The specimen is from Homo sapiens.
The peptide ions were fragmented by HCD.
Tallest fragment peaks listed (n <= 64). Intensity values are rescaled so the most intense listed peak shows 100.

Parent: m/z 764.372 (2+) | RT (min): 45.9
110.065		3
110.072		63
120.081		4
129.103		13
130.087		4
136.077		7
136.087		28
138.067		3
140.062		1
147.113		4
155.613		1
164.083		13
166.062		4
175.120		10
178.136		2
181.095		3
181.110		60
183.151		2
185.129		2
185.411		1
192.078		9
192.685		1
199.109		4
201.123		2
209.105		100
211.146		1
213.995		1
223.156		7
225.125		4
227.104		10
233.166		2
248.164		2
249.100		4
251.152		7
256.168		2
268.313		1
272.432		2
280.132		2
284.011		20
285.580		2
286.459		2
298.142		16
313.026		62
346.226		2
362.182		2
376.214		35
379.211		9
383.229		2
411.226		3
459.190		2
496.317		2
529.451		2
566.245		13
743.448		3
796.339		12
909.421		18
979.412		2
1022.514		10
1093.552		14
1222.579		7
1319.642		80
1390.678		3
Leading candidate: HAPEALLTEMMER [very strong]
PTMs: none; Matched intensity: 60%; Bond coverage: 9 of 12; Organism: Homo sapiens; Neutral mass: 1526.729 Da; Order not shown by the fragments: E4-A5, T8-E9, M11-E12
Peak annotations:
209.11: b2
1319.64: y11
110.07: immonium H
181.11: a2
909.42: y7
298.14: internal APE
1093.55: b10
566.25: y4
796.34: y6
175.12: y1
227.10: internal PE
1022.51: y8
1222.58: y10
199.11: internal PE-CO
1390.68: y12
411.23: internal PEAL
185.13: internal AL
280.13: internal APE-H2O